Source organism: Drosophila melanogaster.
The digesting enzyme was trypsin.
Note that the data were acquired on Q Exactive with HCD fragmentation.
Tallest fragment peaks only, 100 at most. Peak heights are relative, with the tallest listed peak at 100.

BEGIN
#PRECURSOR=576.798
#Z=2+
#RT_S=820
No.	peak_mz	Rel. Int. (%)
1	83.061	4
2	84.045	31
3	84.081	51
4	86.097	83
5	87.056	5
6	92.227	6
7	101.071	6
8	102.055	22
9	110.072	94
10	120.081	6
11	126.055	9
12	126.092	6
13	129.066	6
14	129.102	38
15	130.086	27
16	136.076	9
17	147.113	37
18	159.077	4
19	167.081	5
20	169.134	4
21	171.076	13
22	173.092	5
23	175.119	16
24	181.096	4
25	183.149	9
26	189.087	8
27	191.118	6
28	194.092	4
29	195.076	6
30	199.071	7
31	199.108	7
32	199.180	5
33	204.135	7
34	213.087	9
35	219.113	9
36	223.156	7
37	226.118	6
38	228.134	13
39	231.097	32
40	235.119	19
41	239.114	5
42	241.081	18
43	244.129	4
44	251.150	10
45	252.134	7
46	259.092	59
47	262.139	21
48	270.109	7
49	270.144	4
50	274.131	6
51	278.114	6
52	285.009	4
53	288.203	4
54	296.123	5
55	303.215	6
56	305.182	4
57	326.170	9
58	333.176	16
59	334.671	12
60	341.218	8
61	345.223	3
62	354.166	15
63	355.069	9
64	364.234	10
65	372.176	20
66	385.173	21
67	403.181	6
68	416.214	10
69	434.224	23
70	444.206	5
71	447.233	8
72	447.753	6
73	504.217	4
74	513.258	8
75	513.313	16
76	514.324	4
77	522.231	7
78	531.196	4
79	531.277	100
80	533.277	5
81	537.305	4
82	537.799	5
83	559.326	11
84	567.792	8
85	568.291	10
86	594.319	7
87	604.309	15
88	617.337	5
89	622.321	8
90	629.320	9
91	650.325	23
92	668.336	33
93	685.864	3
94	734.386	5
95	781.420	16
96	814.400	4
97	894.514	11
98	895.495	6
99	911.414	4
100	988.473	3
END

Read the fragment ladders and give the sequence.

Precursor m/z 576.798, charge 2+, neutral mass 1151.581 Da.

y ladder as read from the C-terminus, with water plus a proton (19.018) as the base:
y1 147.113: +128.095 = K
y2 262.139: +115.026 = D
y3 333.176: +71.037 = A
y4 434.224: +101.048 = T
y5 531.277: +97.053 = P
y6 668.336: +137.059 = H
y7 781.420: +113.084 = L/I
How far from the last y ion to MH+? 371.17 = a gap, left open

b ladder, starting at 1.007 for a proton, read from the N-terminus:
b2 259.092: +258.085 = perhaps E + E
b3 372.176: +113.084 = L/I
b5 622.321: +250.145 = possibly H + L/I (order not shown)

Together the steps give {258.085}LLHPTADK, with each open stretch written as its mass. I and L are not distinguished.

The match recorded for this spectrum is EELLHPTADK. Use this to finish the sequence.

EE weighs 258.085, for the gap of 258.085.
Its calculated mass is 1151.582 Da, and the precursor gives 1151.581.

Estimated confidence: firm
Marked peaks:
- 84.05: imm E-H2O
- 84.08: imm K-NH3
- 86.10: imm L/I
- 102.06: a1+
- 110.07: imm H
- 129.10: y1-H2O+
- 130.09: y1-NH3+
- 147.11: y1+
- 173.09: internal TA
- 181.10: internal PT-H2O
- 199.11: internal PT
- 223.16: internal LH-CO
- 231.10: a2+
- 235.12: internal HP
- 241.08: b2-H2O+
- 244.13: y2-H2O+
- 251.15: internal LH
- 252.13: internal PTA-H2O
- 259.09: b2+
- 262.14: y2+
- 270.14: internal PTA
- 333.18: y3+
- 334.67: y6++
- 354.17: b3-H2O+
- 364.23: internal LLH
- 372.18: b3+
- 385.17: internal PTAD
- 416.21: y4-H2O+
- 434.22: y4+
- 447.75: y8++
- 531.28: y5+
- 567.79: p-H2O++
- 568.29: p-H2O++ isotope
- 604.31: b5-H2O+
- 622.32: b5+
- 650.33: y6-H2O+
- 668.34: y6+
- 781.42: y7+
- 988.47: b9-H2O+